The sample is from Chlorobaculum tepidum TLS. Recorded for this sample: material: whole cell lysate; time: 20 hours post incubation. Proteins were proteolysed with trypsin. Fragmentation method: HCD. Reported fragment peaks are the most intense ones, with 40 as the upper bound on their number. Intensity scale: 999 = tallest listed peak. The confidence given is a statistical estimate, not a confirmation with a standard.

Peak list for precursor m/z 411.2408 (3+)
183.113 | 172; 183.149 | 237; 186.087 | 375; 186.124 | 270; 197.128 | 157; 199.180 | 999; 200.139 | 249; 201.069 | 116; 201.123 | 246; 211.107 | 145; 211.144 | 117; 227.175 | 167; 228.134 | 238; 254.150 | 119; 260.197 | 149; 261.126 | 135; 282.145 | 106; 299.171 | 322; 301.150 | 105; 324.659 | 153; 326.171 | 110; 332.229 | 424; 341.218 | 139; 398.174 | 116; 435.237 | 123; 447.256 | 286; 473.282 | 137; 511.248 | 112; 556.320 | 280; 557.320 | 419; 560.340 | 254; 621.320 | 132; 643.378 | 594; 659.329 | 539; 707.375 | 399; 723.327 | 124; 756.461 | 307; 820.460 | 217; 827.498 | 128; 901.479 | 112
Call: LINAIM(+15.99)LDGKK 99%
PTMs: oxidation on M6
Calculated mass: 1230.7006 Da
Error: -0.0 ppm
Explained intensity: 46%
Backbone bonds with an ion: 7 of 10
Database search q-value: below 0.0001
Taxon: Chlorobaculum tepidum
Observed mass: 1230.701 Da
Order not shown by the fragments: G9-K11
Ion assignments: 199.180: a2 | 227.175: b2 | 299.171: internal-INA | 301.150: internal-DGK | 332.229: y3 | 341.218: b3 | 447.256: y4 | 560.340: y5 | 643.378: y6-CH4SO | 707.375: y6 | 756.461: y7-CH4SO | 820.460: y7 | 827.498: y8-CH4SO